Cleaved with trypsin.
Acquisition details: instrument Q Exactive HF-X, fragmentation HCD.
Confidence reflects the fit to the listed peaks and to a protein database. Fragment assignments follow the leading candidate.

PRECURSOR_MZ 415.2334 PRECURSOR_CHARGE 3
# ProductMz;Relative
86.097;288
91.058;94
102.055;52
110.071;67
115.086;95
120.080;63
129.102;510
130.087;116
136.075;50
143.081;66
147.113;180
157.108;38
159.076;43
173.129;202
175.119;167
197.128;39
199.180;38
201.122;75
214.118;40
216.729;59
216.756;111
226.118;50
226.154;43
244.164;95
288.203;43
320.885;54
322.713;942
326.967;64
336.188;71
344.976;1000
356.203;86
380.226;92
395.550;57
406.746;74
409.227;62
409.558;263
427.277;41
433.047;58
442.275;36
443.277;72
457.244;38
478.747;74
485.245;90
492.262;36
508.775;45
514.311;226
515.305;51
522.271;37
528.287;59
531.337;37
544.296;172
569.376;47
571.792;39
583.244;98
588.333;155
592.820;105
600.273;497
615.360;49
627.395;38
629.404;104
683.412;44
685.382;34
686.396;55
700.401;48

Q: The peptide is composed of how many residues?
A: A total of 10 residues.

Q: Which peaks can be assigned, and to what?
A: y1 +R = 175.119 | y2 +L = 288.203 | y4 +SR = 531.337 | y5 2+ +I = 322.713 | y6 2+ +D = 380.226 | y8 2+ +QE = 508.775 | y9 2+ +A = 544.296 | b3 +RAQ = 356.203 | b4 +E = 485.245 | b5 +D = 600.273 | b8 2+ +ISR = 478.747 | y1-H2O = 157.108 | y3-NH3 = 427.277 | y4-NH3 = 514.311 | y5-NH3 = 627.395 | b5-NH3 = 583.244 | precursor-H2O 3+ = 409.227 | precursor-NH3 3+ = 409.558 | internal IS-CO = 173.129 | internal IS = 201.122 | Imm-L/I = 86.097 | Imm-E = 102.055

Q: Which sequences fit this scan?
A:
#1 RAQEDISRLR (secure)

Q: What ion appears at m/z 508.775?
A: m/z 508.775 is labelled y8 2+, which refers to the last 8 residues (QEDISRLR), charge 2+.

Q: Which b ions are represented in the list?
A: b3, b4, b5 and b8.

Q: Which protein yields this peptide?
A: E3 ubiquitin-protein ligase BRE1A (Rnf20, Q5DTM8), residues 879 to 888; number of other genes with the same peptide: 1.

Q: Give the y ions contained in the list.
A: y1, y2, y4, y5, y6, y8 and y9.